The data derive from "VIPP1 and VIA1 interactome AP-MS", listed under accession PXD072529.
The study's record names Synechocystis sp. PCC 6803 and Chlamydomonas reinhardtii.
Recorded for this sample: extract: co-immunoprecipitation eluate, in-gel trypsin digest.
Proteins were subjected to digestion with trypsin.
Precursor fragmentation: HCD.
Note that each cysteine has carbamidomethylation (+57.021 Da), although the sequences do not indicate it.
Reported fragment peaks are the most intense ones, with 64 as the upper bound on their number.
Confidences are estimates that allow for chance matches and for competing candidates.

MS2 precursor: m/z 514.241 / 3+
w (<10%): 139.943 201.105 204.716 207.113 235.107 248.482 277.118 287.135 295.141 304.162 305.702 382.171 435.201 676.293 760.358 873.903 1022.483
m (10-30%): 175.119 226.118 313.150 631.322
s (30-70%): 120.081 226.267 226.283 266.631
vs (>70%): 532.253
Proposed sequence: FSPQSSFEVPMER, very strong
Molecular formula: C68H101N17O22S | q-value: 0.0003 | From protein: Iron-sulfur cluster biosynthesis family (CHLRE_07g338350v5, A0A2K3DKE5) | Neutral mass: 1539.701 Da | Residues the ladder does not order: F1-S2, P3-F7
Ions assigned: {"Imm-F": 120.081, "y1": 175.119, "a2": 207.113, "int. PQ": 226.118, "b2": 235.107, "y4++": 266.631, "int. FE": 277.118, "y2-NH3": 287.135, "int. SPQ-H2O": 295.141, "y2": 304.162, "int. SPQ": 313.150, "y3": 435.201, "y4": 532.253, "y5": 631.322, "int. PQSSFE": 676.293, "y6": 760.358}